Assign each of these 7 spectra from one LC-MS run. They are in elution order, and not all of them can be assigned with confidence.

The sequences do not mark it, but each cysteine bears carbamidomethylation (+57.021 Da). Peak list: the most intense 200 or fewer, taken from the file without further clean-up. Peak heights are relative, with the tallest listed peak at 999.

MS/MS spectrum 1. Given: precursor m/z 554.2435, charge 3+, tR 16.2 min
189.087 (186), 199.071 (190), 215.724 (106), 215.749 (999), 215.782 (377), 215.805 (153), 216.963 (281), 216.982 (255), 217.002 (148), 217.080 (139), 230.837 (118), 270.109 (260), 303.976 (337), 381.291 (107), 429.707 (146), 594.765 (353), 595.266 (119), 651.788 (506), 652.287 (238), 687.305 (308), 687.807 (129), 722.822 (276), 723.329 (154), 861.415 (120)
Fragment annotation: 429.71 y7++, 594.77 y11++, 651.79 y12++ +N, 687.31 y13++ +A, 722.82 y14++ +A, 217.08 b2 +DT, 199.07 b2-H2O, 270.11 b3-H2O, 189.09 a2, 595.27 y11++ M+1, 652.29 y12++ M+1, 687.81 y13++ M+1, 723.33 y14++ M+1
Best match: DTAANGASDEEDGRPR (0.90)
Cleavages seen: 5 of 15
Organism: Bos taurus

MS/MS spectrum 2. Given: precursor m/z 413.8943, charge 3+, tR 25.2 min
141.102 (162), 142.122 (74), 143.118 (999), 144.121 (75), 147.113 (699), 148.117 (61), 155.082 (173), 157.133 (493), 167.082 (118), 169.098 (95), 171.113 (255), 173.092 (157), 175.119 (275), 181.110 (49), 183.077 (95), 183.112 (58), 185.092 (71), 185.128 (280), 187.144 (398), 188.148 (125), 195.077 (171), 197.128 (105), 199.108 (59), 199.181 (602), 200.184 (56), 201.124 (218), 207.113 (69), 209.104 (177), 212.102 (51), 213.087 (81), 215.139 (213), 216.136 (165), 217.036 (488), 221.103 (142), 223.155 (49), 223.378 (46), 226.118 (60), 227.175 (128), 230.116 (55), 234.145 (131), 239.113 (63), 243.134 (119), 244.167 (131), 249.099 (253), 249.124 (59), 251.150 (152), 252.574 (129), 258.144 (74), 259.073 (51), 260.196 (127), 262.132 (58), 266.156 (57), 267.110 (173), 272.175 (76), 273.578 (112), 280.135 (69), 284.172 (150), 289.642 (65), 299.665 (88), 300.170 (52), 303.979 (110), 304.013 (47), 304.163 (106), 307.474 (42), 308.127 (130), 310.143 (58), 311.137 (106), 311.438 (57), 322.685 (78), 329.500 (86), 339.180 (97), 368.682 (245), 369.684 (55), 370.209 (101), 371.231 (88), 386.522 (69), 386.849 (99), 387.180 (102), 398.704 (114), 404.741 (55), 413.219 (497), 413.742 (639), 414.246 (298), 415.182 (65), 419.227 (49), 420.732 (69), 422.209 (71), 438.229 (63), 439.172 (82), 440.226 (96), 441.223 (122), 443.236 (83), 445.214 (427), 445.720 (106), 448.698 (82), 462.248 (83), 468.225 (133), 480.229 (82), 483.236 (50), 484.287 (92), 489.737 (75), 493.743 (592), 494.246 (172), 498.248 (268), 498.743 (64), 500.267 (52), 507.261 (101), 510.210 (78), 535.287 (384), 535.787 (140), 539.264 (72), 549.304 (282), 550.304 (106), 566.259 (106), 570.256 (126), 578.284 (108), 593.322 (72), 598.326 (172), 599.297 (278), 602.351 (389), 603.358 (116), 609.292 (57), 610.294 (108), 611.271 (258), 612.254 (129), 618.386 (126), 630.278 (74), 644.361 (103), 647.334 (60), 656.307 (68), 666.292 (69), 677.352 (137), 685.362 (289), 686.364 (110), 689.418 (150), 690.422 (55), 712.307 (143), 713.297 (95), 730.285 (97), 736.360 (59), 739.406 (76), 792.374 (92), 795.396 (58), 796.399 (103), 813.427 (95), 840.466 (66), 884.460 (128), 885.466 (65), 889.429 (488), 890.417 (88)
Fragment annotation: 147.11 y1 +K, 284.17 y2 +H, 484.29 y4 +SL, 598.33 y5 +N, 299.67 y5++, 685.36 y6 +S, 813.43 y7 +Q, 884.46 y8 +A, 227.18 b2 +LI, 796.40 y7-NH3, 398.70 y7-NH3++, 498.25 y9-H2O++, 498.74 y9-NH3++, 199.18 a2, 148.12 y1 M+1, 200.18 a2 M+1, 300.17 y5++ M+1, 686.36 y6 M+1, 885.47 y8 M+1
Best match: LIEAQSNSLHK (0.99)
Cleavages seen: 8 of 10
Organism: Bos taurus
Probably mixed in: ALAPPDVHHER/3 at m/z 414.55, with 175.12 y1, 185.13 b2, 304.16 y2, 441.22 y3, 677.35 y5, 792.37 y6, 889.43 y7

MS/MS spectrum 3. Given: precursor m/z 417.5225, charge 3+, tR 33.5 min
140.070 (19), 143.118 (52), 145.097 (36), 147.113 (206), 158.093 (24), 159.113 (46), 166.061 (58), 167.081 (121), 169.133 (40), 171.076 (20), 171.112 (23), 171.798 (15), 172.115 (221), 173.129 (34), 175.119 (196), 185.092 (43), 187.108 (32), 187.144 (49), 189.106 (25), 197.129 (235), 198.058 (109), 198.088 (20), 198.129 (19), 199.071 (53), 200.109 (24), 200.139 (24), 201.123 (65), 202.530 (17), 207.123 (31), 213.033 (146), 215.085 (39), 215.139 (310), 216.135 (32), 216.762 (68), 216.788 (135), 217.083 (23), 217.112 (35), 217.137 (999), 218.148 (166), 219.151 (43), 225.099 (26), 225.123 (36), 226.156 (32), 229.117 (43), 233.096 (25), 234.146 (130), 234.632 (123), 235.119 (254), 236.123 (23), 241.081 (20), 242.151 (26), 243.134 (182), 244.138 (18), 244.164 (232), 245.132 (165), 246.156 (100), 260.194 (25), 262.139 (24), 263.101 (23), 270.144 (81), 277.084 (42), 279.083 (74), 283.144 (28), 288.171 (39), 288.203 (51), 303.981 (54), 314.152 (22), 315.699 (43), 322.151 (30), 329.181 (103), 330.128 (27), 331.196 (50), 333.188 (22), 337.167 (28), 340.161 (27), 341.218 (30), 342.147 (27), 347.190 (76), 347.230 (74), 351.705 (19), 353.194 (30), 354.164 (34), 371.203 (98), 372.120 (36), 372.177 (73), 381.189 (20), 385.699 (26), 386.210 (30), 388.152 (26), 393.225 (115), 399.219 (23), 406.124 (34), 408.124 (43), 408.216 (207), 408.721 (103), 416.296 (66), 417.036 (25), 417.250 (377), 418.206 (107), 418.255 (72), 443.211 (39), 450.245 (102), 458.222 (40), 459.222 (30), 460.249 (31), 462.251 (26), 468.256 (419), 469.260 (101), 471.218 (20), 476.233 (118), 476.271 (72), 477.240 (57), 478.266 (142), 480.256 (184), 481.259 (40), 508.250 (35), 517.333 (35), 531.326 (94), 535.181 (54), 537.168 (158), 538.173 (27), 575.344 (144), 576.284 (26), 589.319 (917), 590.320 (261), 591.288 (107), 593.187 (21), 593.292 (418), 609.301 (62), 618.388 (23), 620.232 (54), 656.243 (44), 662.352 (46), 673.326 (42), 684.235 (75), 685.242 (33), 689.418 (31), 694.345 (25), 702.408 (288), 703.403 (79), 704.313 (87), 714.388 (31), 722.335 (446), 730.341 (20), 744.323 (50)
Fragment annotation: 147.11 y1 +K, 234.15 y2 +S, 371.20 y3 +H, 468.26 y4 +P, 234.63 y4++, 714.39 y6 +FV, 279.08 b2 +M(ox)M, 408.12 b3 +E, 537.17 b4 +E, 684.24 b5 +F, 216.14 y2-H2O, 353.19 y3-H2O, 450.25 y4-H2O, 215.09 b2-CH4SO, 656.24 a5, 469.26 y4 M+1, 538.17 b4 M+1, 685.24 b5 M+1
Best match: M(ox)MEEFVPHSK (0.65); else MM(ox)EEFVPHSK (0.25)
These differ only in where the modification sits.
Organism: Bos taurus
Probably mixed in: LEDFSPK/2 at m/z 418.21, with 243.13 b2, 244.16 y2, 331.20 y3, 478.27 y4, 593.29 y5, 722.34 y6

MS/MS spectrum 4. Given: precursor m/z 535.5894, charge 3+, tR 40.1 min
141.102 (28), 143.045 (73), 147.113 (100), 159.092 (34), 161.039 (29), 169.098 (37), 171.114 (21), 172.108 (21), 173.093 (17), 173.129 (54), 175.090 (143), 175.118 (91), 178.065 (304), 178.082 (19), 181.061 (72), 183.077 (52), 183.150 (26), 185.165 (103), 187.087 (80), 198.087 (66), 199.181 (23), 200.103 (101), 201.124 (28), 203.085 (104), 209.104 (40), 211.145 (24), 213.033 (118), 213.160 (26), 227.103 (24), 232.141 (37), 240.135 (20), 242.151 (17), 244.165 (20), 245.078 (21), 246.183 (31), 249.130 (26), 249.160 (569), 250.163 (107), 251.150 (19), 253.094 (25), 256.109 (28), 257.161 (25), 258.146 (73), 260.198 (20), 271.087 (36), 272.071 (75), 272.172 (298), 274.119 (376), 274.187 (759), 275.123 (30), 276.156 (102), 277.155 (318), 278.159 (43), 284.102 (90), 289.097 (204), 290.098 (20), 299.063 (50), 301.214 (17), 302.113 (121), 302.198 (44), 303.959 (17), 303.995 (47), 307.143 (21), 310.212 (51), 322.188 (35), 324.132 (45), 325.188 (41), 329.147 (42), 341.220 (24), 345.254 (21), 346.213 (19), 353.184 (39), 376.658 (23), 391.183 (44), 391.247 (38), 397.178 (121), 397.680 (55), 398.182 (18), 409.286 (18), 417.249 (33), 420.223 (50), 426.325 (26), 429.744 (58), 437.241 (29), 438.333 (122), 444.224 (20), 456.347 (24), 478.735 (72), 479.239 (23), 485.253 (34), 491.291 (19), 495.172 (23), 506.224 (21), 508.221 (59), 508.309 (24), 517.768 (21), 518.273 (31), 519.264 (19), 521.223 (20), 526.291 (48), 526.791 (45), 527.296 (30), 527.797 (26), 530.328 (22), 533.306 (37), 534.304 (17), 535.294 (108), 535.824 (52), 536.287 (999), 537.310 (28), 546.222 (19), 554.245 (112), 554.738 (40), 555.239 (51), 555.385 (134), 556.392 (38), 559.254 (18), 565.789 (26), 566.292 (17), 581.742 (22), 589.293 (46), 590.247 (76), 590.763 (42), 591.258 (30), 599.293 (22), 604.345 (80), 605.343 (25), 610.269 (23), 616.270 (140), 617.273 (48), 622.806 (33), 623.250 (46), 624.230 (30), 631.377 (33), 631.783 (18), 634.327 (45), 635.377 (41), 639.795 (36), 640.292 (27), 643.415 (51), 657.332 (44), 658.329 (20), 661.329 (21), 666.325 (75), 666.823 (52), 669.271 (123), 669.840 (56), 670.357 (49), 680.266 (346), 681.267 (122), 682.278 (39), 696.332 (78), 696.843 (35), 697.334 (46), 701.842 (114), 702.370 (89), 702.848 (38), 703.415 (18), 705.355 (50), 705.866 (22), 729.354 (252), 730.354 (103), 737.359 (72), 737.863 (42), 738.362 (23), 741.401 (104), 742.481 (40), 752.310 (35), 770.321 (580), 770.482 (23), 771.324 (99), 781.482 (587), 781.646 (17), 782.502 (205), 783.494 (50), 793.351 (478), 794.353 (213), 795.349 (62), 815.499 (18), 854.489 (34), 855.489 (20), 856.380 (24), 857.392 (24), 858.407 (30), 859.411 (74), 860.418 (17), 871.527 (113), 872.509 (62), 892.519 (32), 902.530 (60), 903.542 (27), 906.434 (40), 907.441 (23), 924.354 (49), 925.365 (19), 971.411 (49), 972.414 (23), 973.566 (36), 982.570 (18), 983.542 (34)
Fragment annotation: 175.12 y1 +R, 232.14 y2 +G, 420.22 y4 +ST, 533.31 y5 +L, 604.35 y6 +A, 741.40 y7 +H, 854.49 y8 +L, 983.54 y9 +E, 565.79 y10++ +M(ox), 622.81 y11++ +N, 666.33 y12++ +S, 701.84 y13++ +A, 737.36 y14++ +A, 203.09 b2 +MA, 274.12 b3 +A, 258.15 y5-H2O++, 634.33 y12-CH4SO++, 669.84 y13-CH4SO++, 256.11 b3-H2O, 175.09 a2, 275.12 b3 M+1, 566.29 y10++ M+1, 605.34 y6 M+1, 666.82 y12++ M+1, 737.86 y14++ M+1, 738.36 y14++ M+2, 855.49 y8 M+1
Best match: MAASNM(ox)ELHALSTGR (0.90)
Cleavages seen: 13 of 14
Probably mixed in: AQEVLLAAQK/2 at m/z 535.81, with 147.11 y1, 200.10 b2, 329.15 b3, 417.25 y4, 530.33 y5, 643.42 y6, 742.48 y7, 871.53 y8

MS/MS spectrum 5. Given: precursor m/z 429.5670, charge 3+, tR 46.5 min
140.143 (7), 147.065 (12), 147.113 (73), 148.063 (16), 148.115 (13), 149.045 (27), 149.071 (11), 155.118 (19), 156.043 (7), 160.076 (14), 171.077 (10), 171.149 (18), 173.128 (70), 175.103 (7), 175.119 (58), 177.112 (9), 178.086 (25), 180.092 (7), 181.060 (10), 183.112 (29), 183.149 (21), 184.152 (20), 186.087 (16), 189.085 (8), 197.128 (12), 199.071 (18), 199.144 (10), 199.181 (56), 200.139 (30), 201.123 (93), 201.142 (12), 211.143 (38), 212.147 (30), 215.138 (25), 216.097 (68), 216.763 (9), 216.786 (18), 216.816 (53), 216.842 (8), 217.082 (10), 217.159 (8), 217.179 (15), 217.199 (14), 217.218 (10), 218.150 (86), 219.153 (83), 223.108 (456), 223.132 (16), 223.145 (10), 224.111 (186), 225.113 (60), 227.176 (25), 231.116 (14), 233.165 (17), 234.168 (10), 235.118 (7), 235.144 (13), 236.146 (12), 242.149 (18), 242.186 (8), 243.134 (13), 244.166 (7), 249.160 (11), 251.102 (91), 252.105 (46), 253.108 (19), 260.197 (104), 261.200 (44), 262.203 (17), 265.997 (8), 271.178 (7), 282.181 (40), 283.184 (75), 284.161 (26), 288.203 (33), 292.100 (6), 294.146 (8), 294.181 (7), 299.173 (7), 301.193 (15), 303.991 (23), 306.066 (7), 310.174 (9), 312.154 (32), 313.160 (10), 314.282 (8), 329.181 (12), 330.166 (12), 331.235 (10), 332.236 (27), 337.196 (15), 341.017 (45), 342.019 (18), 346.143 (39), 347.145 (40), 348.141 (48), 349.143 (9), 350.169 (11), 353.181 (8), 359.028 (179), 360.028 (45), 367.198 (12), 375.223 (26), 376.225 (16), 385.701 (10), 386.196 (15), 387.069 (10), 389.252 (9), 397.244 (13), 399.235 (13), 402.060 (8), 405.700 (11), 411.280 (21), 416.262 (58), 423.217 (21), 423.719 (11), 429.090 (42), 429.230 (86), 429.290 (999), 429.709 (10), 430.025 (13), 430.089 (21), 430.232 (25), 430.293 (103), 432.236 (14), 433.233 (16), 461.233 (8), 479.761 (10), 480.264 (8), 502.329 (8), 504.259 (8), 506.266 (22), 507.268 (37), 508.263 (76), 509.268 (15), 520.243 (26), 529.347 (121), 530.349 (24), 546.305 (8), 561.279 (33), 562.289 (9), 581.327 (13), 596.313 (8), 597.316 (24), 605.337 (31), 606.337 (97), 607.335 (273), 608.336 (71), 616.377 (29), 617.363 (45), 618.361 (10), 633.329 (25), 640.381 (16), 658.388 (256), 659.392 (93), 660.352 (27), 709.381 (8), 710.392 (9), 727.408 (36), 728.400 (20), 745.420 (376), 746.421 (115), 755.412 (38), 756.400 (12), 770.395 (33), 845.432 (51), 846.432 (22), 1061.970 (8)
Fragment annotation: 147.11 y1 +K, 310.17 y2 +Y, 367.20 y3 +G, 504.26 y4 +H, 561.28 y5 +G, 660.35 y6 +V, 845.43 y8 +GQ, 423.22 y8++, 479.76 y9++ +L, 216.10 b2 +TN, 329.18 b3 +I, 350.17 y3-NH3, 386.20 y7-NH3++, 199.07 b2-NH3, 312.15 b3-NH3, 709.38 b7-NH3, 562.29 b11-NH3++, 301.19 a3, 148.12 y1 M+1, 313.16 b3-NH3 M+1, 423.72 y8++ M+1, 480.26 y9++ M+1, 846.43 y8 M+1
Best match: TNILGQVGHGYK (0.90)
Cleavages seen: 9 of 11
Organism: Bos taurus

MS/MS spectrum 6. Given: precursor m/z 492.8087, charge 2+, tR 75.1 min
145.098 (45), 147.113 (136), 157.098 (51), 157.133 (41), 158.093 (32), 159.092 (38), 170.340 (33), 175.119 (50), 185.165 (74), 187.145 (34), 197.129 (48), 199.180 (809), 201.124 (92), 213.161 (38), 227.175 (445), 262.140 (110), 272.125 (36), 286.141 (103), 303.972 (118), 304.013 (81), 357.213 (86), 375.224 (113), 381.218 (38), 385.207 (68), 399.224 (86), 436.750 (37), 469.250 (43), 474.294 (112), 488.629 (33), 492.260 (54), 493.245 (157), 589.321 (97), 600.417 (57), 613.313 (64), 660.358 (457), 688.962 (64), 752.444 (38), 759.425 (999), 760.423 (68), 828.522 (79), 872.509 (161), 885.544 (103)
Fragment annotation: 147.11 y1 +K, 828.52 y7, 885.54 y8 +G, 157.10 b2 +VG, 272.13 b3 +D, 385.21 b4 +L, 357.21 a4
Best match: VGDLIQLVK (0.90)
Cleavages seen: 5 of 8
Organism: Bos taurus
Probably mixed in: LLVADVLDK/2 at m/z 493.30, with 227.18 b2, 262.14 y2, 375.22 y3, 474.29 y4, 589.32 y5, 660.36 y6, 759.43 y7, 872.51 y8

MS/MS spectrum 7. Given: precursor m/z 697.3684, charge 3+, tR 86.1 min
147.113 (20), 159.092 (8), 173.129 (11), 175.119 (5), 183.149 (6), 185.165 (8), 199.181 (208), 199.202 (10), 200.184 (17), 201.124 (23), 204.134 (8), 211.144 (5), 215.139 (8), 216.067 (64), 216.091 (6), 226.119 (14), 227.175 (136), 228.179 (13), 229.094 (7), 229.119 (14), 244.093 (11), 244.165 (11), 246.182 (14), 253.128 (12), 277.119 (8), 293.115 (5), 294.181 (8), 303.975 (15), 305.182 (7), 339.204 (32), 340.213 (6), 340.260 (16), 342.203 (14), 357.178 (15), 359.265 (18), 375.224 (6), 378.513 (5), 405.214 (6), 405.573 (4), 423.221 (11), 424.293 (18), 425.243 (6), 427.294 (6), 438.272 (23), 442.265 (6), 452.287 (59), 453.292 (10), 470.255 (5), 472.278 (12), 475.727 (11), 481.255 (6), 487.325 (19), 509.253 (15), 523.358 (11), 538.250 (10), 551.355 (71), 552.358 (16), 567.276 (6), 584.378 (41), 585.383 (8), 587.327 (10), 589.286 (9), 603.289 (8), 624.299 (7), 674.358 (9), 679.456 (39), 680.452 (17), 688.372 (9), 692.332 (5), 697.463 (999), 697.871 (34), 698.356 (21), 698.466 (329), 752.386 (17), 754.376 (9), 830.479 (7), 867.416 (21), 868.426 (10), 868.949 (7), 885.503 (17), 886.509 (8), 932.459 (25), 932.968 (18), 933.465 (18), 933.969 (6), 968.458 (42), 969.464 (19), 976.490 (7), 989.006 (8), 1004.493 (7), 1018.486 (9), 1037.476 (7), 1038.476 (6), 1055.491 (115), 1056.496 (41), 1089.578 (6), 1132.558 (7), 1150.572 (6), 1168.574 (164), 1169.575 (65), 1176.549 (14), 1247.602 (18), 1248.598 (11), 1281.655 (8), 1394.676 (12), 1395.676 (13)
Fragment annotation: 147.11 y1 +K, 246.18 y2 +V, 375.22 y3 +E, 472.28 y4 +P, 1176.55 y10, 1247.60 y11 +A, 624.30 y11++, 1394.68 y12 +F, 754.38 y13++ +I, 932.46 y17++, 989.01 y18++ +L, 227.18 b2 +IL, 470.26 b5 +GAD, 199.18 a2, 442.27 a5, 244.09 internal-GAD, 342.20 internal-DLI, 357.18 internal-LGAD, 200.18 a2 M+1, 228.18 b2 M+1, 932.97 y17++ M+1, 933.47 y17++ M+2, 933.97 y17++ M+3, 1248.60 y11 M+1, 1395.68 y12 M+1
Best match: ILGADLIFACGETEKPEVK (0.99)
Cleavages seen: 11 of 18
Organism: Bos taurus

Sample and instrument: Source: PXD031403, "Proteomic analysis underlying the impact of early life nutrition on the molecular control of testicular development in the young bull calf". This one is from Bos taurus. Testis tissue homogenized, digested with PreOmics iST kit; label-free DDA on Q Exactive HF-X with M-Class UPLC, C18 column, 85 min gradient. Experimental condition: material: testes parenchyma. Peptides were produced with trypsin as the protease. Fragmentation method: HCD.